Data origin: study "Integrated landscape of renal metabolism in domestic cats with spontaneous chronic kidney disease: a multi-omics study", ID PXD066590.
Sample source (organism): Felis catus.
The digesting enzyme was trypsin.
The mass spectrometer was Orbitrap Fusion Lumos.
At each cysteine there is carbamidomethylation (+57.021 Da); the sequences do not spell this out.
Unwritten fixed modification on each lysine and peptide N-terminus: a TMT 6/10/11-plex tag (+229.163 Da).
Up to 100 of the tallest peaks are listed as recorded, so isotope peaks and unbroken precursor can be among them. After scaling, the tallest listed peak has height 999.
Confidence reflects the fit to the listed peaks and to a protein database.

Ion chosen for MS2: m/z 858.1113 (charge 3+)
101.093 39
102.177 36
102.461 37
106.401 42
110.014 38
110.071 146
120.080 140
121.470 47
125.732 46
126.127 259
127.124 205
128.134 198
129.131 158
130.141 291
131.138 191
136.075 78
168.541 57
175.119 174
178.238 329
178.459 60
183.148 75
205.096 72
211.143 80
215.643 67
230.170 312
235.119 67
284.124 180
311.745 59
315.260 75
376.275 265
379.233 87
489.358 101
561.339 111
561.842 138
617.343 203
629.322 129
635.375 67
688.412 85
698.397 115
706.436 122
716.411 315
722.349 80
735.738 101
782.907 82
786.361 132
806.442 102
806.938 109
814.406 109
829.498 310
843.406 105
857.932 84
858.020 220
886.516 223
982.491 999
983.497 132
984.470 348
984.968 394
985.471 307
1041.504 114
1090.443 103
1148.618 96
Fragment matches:
175.119 → y1
629.322 → y5
814.406 → y7
982.491 → y9
617.343 → b4
716.411 → b5
829.498 → b6
886.516 → b7
1148.618 → b9
698.397 → b5-18
688.412 → a5
183.148 → int. LP-28
205.096 → int. GF
211.143 → int. LP
120.080 → immonium F
230.170 → whole tag
126.127 → tag reporter
127.124 → tag reporter
128.134 → tag reporter
129.131 → tag reporter
130.141 → tag reporter
131.138 → tag reporter
983.497 → y9 iso1
Possible sequences:
1. NVSSVLGFDSNQLPANAPIEDR	90%
PTMs: only the fixed ones
Monoisotopic mass: 2571.3132 Da
Precursor mass error: -0.4 ppm
Organism: Felis catus
Neutral mass: 2571.312 Da
Order not shown by the fragments: N1-S4, F8-D9, S10-L13, P14-A15, N16-A17, P18-D21